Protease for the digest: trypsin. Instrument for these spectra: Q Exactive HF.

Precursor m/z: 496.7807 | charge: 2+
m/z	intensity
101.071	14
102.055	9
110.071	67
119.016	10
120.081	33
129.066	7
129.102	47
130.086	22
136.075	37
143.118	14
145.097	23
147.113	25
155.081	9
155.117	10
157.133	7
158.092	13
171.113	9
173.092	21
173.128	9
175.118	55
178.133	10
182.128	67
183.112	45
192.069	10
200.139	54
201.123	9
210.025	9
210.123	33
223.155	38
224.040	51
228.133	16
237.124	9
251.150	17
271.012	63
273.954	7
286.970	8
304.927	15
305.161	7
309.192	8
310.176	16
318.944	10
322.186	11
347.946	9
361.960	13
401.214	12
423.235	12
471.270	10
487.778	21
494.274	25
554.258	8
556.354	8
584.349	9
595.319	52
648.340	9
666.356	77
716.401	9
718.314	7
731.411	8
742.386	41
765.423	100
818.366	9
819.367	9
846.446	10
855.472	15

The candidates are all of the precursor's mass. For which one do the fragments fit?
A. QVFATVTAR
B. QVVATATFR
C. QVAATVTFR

B, QVVATATFR. Ion types: b and y; matched: 3 for A, 8 for B and 5 for C.

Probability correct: 0.99
Interpreted peaks: {"101.071": "a1", "120.081": "F immonium", "158.092": "y1-NH3", "175.118": "y1", "200.139": "a2", "210.123": "b2-H2O", "228.133": "b2", "305.161": "y2-NH3", "309.192": "b3-H2O", "310.176": "b3-NH3", "322.186": "y2", "423.235": "y3", "487.778": "precursor-H2O(2+)", "494.274": "y4", "595.319": "y5", "648.340": "y6-H2O", "666.356": "y6", "765.423": "y7"}